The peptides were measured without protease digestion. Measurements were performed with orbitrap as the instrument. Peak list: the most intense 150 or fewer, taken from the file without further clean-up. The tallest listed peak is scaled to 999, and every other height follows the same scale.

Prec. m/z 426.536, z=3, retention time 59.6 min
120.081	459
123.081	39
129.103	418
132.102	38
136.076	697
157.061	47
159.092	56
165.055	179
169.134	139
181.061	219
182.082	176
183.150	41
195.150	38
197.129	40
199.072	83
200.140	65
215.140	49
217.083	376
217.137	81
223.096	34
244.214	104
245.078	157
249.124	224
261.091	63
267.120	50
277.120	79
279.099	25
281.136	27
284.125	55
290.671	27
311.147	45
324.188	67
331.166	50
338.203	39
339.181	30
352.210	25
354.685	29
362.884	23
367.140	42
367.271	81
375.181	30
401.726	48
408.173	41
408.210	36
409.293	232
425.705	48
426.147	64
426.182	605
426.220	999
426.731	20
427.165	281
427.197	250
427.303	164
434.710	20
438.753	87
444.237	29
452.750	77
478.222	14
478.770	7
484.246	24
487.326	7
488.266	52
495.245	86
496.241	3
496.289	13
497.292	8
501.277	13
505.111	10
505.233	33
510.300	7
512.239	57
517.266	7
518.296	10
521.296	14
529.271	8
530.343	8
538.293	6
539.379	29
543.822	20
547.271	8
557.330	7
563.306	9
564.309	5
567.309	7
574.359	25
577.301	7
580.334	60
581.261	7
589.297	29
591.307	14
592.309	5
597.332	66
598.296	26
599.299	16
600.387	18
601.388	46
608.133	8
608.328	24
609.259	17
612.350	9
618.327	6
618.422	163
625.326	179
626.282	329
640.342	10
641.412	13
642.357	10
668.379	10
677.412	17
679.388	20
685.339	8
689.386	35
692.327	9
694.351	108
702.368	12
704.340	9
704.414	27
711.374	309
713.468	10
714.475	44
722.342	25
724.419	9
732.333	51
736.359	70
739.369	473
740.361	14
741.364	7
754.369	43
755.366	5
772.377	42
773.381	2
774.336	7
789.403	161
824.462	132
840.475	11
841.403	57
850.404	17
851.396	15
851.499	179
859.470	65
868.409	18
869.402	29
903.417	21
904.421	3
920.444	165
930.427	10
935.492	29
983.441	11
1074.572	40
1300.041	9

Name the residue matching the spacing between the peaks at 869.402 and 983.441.
The gap equals 114.039 and corresponds to asparagine (N), which has a residue mass of 114.043.

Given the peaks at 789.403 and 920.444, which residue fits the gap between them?
The separation is 131.041, consistent with methionine (M) at residue mass 131.040.

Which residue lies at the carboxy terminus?
Tyrosine, Y.

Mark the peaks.
y1+ 182.082
y5+ 702.368
y6+ 789.403
y7+ 920.444
y8++ 517.266
b2+ 245.078
b6+ 732.333
b7+ 869.402
b8+ 983.441
y5-NH3+ 685.339
y6-NH3+ 772.377
y7-NH3+ 903.417
a2+ 217.083
a6+ 704.340
a7+ 841.403
internal MSR 375.181
internal RHN 408.210
internal LMSR 488.266
internal SRHN 495.245
internal MSRH 512.239
internal RHNI 521.296
imm. Y 136.076
y6-NH3+ isotope 773.381
y7-NH3+ isotope 904.421

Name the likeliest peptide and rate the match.
DELMSRHNIY
Estimated probability: 0.99